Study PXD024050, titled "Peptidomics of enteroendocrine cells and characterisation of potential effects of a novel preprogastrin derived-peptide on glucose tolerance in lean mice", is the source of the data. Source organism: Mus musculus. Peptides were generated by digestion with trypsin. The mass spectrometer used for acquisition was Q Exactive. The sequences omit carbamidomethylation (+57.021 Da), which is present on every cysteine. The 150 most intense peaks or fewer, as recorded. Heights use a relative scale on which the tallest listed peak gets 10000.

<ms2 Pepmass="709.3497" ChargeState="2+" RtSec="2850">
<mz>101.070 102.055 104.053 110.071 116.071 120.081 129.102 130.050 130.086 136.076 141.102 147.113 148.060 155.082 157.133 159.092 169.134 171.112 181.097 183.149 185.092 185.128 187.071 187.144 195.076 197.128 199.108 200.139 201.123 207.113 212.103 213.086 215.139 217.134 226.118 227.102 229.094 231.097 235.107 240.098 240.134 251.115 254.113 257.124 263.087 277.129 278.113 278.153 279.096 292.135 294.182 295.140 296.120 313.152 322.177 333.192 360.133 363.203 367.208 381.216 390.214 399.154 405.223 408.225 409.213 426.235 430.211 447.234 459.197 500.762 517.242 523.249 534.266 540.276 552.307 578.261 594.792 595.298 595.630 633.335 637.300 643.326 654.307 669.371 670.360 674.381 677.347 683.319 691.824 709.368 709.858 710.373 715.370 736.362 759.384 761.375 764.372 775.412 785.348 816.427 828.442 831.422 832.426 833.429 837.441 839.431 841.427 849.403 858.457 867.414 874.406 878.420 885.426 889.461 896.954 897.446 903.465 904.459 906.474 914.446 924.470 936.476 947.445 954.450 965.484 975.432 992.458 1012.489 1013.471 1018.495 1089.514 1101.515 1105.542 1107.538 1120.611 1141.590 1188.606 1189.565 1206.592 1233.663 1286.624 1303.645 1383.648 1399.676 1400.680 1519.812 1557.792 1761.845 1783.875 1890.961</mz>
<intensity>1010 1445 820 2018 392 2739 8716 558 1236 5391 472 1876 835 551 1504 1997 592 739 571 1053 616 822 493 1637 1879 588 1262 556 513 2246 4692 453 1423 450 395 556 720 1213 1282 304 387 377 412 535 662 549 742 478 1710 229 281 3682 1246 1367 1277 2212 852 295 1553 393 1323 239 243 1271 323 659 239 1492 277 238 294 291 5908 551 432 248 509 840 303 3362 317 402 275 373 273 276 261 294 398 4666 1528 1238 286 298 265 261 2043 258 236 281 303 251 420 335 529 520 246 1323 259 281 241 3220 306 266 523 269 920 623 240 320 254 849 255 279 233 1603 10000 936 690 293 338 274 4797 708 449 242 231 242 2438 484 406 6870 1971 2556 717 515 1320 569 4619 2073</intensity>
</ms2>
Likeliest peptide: NPTINNMVSNWK
Match confidence: 0.99
Molecular formula: C61H96N18O19S | Error: +2.0 ppm | From protein: Transmembrane 4 L6 family member 20 (Tm4sf20, Q9CQY8) | Observed mass: 1416.685 Da
Interpreted peaks: imm M (104.053), y1-H2O (129.102), y1-NH3 (130.086), y1 (147.113), imm W (159.092), int PT-CO (171.112), int PT-H2O (181.097), int TI-CO (187.144), b2-NH3 (195.076), int TI-H2O (197.128), int PT (199.108), b2 (212.103), int TI (215.139), int NN (229.094), b3-H2O (295.140), b3-NH3 (296.120), b3 (313.152), y2 (333.192), int NNM (360.133), b4-H2O (408.225), b4 (426.235), y3-NH3 (430.211), y3 (447.234), y4-NH3 (517.242), b5-NH3 (523.249), y4 (534.266), b5 (540.276), y10-H2O^2 (594.792), y5 (633.335), y11-H2O^2 (643.326), y6 (764.372), y7 (878.420), y8-NH3 (975.432), y8 (992.458), y9 (1105.542), y10-NH3 (1189.565), y10 (1206.592), y11-NH3 (1286.624), y11 (1303.645)